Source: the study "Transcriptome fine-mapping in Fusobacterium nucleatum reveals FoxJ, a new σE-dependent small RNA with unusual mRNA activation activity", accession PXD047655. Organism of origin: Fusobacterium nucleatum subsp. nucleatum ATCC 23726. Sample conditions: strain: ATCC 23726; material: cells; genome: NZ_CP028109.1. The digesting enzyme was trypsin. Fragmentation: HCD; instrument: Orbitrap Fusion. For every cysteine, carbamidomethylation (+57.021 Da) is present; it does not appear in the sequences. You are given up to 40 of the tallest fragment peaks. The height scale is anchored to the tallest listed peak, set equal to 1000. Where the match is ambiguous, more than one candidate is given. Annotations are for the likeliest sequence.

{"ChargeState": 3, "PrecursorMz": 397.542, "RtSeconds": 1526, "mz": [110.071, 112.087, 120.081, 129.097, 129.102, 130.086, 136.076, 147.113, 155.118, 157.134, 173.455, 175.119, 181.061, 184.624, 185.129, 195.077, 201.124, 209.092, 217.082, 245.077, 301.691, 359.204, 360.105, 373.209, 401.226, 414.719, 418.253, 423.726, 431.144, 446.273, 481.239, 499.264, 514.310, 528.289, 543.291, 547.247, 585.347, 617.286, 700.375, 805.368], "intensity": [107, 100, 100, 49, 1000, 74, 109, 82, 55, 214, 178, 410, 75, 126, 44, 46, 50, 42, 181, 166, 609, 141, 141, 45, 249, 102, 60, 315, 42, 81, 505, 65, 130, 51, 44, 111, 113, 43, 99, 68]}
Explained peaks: 175.119 [y1 +R], 418.253 [y3 +SR], 301.691 [y5^2+ +AL], 359.204 [y6^2+ +D], 423.726 [y7^2+ +E], 481.239 [y8^2+ +D], 401.226 [y3-NH3], 514.310 [y4-NH3], 585.347 [y5-NH3], 700.375 [y6-NH3], 414.719 [y7-H2O^2+], 157.134 [internal AL-CO], 185.129 [internal AL], 201.124 [internal LS], 217.082 [internal DE-CO], 245.077 [internal DE], 360.105 [internal DED], 431.144 [internal DEDA], 112.087 [immonium R-NH3]
First choice: TKDEDALSRR [very strong]
Mods: none | Molecular formula: C47H83N17O19 | Backbone bonds with an ion: 6 of 9 | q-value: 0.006 | Protein match: tRNA uridine 5-carboxymethylaminomethyl modification enzyme MnmG 2 (mnmG2, Q8RI88) | Species: Fusobacterium nucleatum | Precursor neutral mass: 1189.604 Da | Residues whose order the peaks leave open: T1-K2, A6-L7, S8-R9